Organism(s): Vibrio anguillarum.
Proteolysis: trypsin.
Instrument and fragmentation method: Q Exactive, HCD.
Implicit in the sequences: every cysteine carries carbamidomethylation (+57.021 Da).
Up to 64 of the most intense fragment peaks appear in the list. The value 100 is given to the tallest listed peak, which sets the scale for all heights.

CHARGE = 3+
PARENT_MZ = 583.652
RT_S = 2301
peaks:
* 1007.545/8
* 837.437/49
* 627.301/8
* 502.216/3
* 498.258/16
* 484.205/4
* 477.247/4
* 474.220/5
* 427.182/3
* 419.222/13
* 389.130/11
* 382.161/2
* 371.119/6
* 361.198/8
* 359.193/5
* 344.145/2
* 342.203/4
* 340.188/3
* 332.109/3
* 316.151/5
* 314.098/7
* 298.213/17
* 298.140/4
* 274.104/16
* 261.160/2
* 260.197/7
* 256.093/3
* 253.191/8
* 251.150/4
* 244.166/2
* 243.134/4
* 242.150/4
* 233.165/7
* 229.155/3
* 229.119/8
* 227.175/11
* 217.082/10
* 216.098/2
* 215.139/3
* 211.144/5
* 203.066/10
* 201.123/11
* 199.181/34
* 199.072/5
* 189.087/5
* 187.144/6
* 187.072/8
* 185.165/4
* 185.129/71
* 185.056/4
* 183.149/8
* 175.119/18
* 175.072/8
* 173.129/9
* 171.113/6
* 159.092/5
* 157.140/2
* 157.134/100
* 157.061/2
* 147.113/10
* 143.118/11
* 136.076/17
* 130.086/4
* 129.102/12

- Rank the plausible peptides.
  {"ALLLDSEGLPLEHWR": "99%"}

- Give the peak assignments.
  143.118 = GL-28 internal; 157.134 = a_2; 159.092 = immonium W; 171.113 = GL internal; 175.072 = DS-28 internal; 175.119 = y_1; 183.149 = LP-28 internal; 185.056 = DS-18 internal; 185.129 = b_2; 187.072 = EG internal; 189.087 = SE-28 internal; 199.072 = SE-18 internal; 199.181 = LL-28 internal; 201.123 = LD-28 internal; 203.066 = DS internal; 211.144 = LP internal; 215.139 = LE-28 internal; 217.082 = SE internal; 227.175 = LL internal; 229.119 = LD internal; 243.134 = LE internal; 256.093 = SEG-18 internal; 274.104 = SEG internal; 298.140 = LDS-18 internal; 298.213 = b_3; 314.098 = DSE-18 internal; 316.151 = LDS internal; 332.109 = DSE internal; 340.188 = PLE internal; 342.203 = LLD internal; 361.198 = y_2; 389.130 = DSEG internal; 419.222 = y_6^2; 477.247 = PLEH internal; 498.258 = y_3; 627.301 = y_4; 837.437 = y_6; 1007.545 = y_8

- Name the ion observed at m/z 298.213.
  The peak at m/z 298.213 is b_3: the first 3 residues (ALL), charge 1+.

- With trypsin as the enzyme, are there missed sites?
  No.

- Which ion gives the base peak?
  Assignment for m/z 157.134: a_2, i.e. the first 2 residues (AL), charge 1+, minus CO.